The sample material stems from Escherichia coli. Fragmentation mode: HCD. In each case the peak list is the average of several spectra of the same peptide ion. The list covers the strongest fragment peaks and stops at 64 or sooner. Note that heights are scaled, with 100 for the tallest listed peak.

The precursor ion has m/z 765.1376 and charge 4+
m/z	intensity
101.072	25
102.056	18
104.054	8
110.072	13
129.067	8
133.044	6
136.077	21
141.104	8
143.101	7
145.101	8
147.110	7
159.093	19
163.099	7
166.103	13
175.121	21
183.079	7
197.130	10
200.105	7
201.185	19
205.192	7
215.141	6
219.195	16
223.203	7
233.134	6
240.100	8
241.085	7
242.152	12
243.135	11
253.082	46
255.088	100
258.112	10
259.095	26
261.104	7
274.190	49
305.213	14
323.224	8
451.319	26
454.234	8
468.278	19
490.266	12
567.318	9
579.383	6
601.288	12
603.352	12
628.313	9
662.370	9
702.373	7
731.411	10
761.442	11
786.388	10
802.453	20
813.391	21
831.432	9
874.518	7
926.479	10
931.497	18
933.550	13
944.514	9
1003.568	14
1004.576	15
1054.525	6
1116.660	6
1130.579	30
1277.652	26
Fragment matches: 101.072: imm. Q, 102.056: imm. E, 104.054: imm. M, 133.044: imm. C(cam), 136.077: imm. Y, 175.121: y1, 274.190: y2, 305.213: intact tag, 468.278: b1, 490.266: y4, 603.352: y5, 628.313: b2, 731.411: y6, 802.453: y7, 813.391: b4, 926.479: b5, 931.497: y8
Possible peptides:
* [iTRAQ8plex]-YC[Carbamidomethyl]GQLQM[Oxidation]IQEQISNLEAQITDVR (very high, 99%)
PTMs: an iTRAQ 8-plex tag on the N-terminus, carbamidomethylation on C2 and oxidation on M7
Chemical formula: C122[13C]7H213N36[15N]O44S2
Bond coverage: 11 of 22
Order not fixed by the main ion series: G3-Q4, Q6-L15, T20-D21